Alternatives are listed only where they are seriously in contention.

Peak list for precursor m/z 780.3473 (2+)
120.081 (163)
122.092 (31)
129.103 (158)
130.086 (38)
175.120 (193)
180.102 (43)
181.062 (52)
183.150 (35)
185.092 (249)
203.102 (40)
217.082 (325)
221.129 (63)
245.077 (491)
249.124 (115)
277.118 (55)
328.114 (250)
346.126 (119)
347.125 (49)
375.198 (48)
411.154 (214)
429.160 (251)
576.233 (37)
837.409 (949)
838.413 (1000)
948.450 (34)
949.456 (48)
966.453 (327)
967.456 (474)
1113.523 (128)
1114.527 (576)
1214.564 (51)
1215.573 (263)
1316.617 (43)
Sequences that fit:
1. DETTFEPTTYAER (confidence 0.99)
Mods: none
Precursor error: +0.8 ppm
Bonds covered: 7 of 12
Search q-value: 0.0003
Protein match: Uracil phosphoribosyltransferase (upp, A0ACD4B8R1)
Order taken from the database: D1-E2, P7-Y10, A11-E12
Labelled peaks:
120.081 (163) <imm F>
122.092 (31) <?>
129.103 (158) <?>
130.086 (38) <?>
175.120 (193) <y1>
180.102 (43) <?>
181.062 (52) <?>
183.150 (35) <?>
185.092 (249) <internal-TT-H2O>
203.102 (40) <internal-TT>
217.082 (325) <a2>
221.129 (63) <internal-TF-CO>
245.077 (491) <b2>
249.124 (115) <internal-TF>
277.118 (55) <internal-FE>
328.114 (250) <b3-H2O>
346.126 (119) <b3>
347.125 (49) <?>
375.198 (48) <y3>
411.154 (214) <?>
429.160 (251) <b4-H2O>
576.233 (37) <b5-H2O>
837.409 (949) <y7>
838.413 (1000) <y7 M+1>
948.450 (34) <y8-H2O>
949.456 (48) <?>
966.453 (327) <y8>
967.456 (474) <?>
1113.523 (128) <y9>
1114.527 (576) <?>
1214.564 (51) <y10>
1215.573 (263) <?>
1316.617 (43) <?>

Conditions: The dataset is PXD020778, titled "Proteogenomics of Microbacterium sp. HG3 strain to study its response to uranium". The biological source of the sample is Microbacterium sp. Experimental condition: strain: HG3. Enzymatic digestion was performed using trypsin. Spectra were acquired on Q Exactive HF.